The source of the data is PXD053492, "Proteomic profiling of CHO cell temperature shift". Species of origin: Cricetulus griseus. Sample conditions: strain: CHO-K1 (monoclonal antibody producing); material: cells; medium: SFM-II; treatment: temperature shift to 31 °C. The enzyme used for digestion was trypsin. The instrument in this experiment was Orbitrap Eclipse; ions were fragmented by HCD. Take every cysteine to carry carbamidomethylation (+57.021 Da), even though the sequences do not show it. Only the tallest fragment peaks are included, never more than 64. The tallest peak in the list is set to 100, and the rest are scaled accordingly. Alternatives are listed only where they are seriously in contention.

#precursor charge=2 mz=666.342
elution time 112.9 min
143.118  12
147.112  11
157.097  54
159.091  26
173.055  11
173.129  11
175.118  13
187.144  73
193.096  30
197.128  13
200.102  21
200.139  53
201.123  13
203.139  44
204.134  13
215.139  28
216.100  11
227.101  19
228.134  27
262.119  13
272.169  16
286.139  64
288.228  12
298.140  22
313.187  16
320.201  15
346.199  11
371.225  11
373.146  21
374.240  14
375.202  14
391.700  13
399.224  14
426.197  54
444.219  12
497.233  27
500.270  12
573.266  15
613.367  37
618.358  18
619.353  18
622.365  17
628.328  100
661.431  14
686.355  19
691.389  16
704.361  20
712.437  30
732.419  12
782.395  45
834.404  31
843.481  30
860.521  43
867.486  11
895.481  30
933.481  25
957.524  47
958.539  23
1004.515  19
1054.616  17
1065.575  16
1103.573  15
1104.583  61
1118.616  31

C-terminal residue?
It is leucine or isoleucine (L/I).

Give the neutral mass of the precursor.
(m/z − 1.00728) × 2 = 1330.669 Da.

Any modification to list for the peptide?
No, nothing to report.

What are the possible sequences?
GVEITGFPEAQAL - high

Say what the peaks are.
157.097 → b2
203.139 → y2
286.139 → b3
298.140 → internal PEA
313.187 → y3-H2O
371.225 → a4
399.224 → b4
426.197 → internal PEAQ
497.233 → internal PEAQA
500.270 → b5
628.328 → y6
686.355 → b7-H2O
704.361 → b7

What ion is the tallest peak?
Peak m/z 628.328 -> y6: the last 6 residues (PEAQAL), charge 1+.